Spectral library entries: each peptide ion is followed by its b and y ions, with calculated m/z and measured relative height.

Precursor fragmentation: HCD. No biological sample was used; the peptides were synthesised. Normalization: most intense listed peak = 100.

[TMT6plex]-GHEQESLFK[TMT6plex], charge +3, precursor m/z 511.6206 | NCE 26
- 212.629|1 = b2++
- 262.176|4 = y2++
- 277.150|7 = b3++
- 287.192|1 = b1+
- 318.718|2 = y3++
- 341.180|54 = b4++
- 376.276|39 = y1+
- 405.701|62 = b5++
- 424.251|14 = b2+
- 449.217|74 = b6++
- 505.759|14 = b7++
- 523.344|100 = y2+
- 553.293|18 = b3+
- 579.293|3 = b8++
- 636.428|27 = y3+
- 681.352|7 = b4+
- 723.460|36 = y4+
- 810.394|5 = b5+
- 852.503|16 = y5+
- 897.426|5 = b6+
- 980.561|1 = y6+
- 1010.510|2 = b7+

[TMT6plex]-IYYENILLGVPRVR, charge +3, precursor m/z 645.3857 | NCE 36
- 175.119|19 = y1+
- 264.174|7 = y4++
- 274.187|2 = y2+
- 313.708|3 = y5++
- 342.219|4 = y6++
- 343.254|18 = b1+
- 398.761|12 = y7++
- 455.303|8 = y8++
- 506.318|20 = b2+
- 511.845|4 = y9++
- 527.341|26 = y4+
- 568.867|9 = y10++
- 626.410|5 = y5+
- 633.388|2 = y11++
- 669.381|26 = b3+
- 683.431|38 = y6+
- 714.920|3 = y12++
- 796.515|38 = y7+
- 798.424|37 = b4+
- 830.985|8 = b12++
- 880.519|4 = b13++
- 909.599|23 = y8+
- 912.466|100 = b5+
- 1022.683|3 = y9+
- 1025.551|36 = b6+
- 1138.635|13 = b7+
- 1308.740|3 = b9+

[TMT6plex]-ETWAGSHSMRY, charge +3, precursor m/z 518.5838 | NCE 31
- 182.081|9 = y1+
- 347.160|48 = y5++
- 390.677|11 = y6++
- 419.187|19 = y7++
- 454.706|6 = y8++
- 460.260|71 = b2+
- 469.223|16 = y3+
- 499.748|8 = b7++
- 543.264|7 = b8++
- 556.255|100 = y4+
- 646.340|68 = b3+
- 693.314|57 = y5+
- 717.377|35 = b4+
- 774.398|49 = b5+
- 780.346|27 = y6+
- 837.367|63 = y7+
- 861.430|50 = b6+
- 908.404|25 = y8+
- 1094.484|5 = y9+